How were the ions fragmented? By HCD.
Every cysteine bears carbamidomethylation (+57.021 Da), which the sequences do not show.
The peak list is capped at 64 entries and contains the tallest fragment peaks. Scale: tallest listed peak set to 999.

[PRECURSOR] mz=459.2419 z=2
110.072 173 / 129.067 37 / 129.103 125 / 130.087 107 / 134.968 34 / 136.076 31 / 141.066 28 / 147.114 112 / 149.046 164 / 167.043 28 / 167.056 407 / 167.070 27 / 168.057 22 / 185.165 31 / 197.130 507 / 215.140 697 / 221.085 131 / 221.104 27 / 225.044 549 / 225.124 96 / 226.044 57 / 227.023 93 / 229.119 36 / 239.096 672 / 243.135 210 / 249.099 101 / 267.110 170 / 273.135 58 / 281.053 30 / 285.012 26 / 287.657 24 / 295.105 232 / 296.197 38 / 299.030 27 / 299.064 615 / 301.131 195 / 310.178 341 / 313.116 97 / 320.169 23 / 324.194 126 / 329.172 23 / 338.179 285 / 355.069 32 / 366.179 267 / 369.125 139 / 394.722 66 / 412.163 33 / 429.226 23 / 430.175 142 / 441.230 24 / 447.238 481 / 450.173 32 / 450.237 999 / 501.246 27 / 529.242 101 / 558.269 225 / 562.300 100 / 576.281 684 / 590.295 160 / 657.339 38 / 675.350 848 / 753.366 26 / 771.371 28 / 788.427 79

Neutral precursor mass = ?
916.469 Da, which is the difference m/z − 1.00728 multiplied by 2.

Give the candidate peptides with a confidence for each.
ELVEHYK (prob. 99%)

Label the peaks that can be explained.
147.114 is y1, 310.178 is y2, 447.238 is y3, 576.281 is y4, 675.350 is y5, 338.179 is y5^2, 788.427 is y6, 394.722 is y6^2, 243.135 is b2, 771.371 is b6, 129.103 is y1-H2O, 130.087 is y1-NH3, 429.226 is y3-H2O, 558.269 is y4-H2O, 657.339 is y5-H2O, 329.172 is y5-H2O^2, 225.124 is b2-H2O, 324.194 is b3-H2O, 590.295 is b5-H2O, 753.366 is b6-H2O, 215.140 is a2, 450.237 is parent-H2O^2, 229.119 is VE internal, 249.099 is EH-H2O internal, 267.110 is EH internal, 273.135 is HY-CO internal, 301.131 is HY internal, 366.179 is VEH internal, 412.163 is EHY-H2O internal, 430.175 is EHY internal, 529.242 is VEHY internal, 110.072 is imm. H, 136.076 is imm. Y

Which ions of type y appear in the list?
y1, y2, y3, y4, y5 and y6.

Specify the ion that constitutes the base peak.
The ion at m/z 450.237 is parent-H2O^2, corresponding to the whole peptide after loss of water.

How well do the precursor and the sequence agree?
The calculated value is m/z 459.2400, and the resulting error is +4.2 ppm.

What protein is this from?
SH2/SH3 adapter protein NCK1 (NCK1, P16333), residues 351 to 357 (shared; other genes: 1).